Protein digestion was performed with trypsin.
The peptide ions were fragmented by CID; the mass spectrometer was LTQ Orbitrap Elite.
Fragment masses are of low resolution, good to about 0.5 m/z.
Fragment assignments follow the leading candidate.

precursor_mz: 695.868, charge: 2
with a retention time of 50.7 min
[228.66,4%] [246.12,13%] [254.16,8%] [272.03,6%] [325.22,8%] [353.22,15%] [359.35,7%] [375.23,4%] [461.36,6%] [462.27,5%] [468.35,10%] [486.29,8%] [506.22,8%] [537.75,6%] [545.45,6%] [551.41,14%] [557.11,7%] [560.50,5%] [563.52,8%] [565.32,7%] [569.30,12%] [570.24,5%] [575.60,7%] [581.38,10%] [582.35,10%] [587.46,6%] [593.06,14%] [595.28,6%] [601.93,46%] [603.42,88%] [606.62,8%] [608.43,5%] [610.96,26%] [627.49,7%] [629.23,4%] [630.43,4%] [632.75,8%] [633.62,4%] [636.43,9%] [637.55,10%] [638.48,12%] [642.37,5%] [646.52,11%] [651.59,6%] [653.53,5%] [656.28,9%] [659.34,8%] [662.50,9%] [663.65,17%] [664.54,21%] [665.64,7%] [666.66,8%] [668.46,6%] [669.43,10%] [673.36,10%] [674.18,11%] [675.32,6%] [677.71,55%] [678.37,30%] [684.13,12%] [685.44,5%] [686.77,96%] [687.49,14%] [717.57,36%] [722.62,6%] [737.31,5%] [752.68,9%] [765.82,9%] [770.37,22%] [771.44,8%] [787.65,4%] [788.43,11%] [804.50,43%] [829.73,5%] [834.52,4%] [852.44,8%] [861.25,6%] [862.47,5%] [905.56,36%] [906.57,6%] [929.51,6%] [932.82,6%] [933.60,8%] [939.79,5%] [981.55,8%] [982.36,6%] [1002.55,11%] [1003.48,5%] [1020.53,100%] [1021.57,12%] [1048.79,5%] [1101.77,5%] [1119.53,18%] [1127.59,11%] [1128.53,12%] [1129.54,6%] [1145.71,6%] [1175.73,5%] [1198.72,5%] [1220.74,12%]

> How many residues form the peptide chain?
Residue count: 13.

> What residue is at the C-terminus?
Arginine, written R.

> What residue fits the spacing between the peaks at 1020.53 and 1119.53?
The distance between the peaks is 99.00, which fits the residue mass of valine (V), 99.07.

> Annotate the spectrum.
y9 1020.53
prec-H2O++ 686.77
y5 603.42
y11-H2O++ 601.93
y7 804.50
y8 905.56
y6 717.57
y11++ 610.96
b8-H2O 770.37
y10 1119.53
b4-H2O 353.22
y2 246.12
b6-H2O 569.30
b11-NH3 1128.53
y11 1220.74
y9 13C 1021.57
y9-H2O 1002.55
b8 788.43
b11-H2O 1127.59
y12++ 646.52
b5-H2O 468.35
y12-H2O++ 637.55
b5 486.29
b3-H2O 254.16
y4 506.22
b11 1145.71
b6 587.46
b11-NH3 13C 1129.54
y8 13C 906.57
b12-H2O 1198.72
b6-H2O 13C 570.24

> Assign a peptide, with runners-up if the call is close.
VATVDTSNPFIAR
ID confidence: firm
Competing matches: n/a

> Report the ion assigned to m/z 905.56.
What appears at m/z 905.56 is y8, namely the last 8 residues (TSNPFIAR), charge 1+.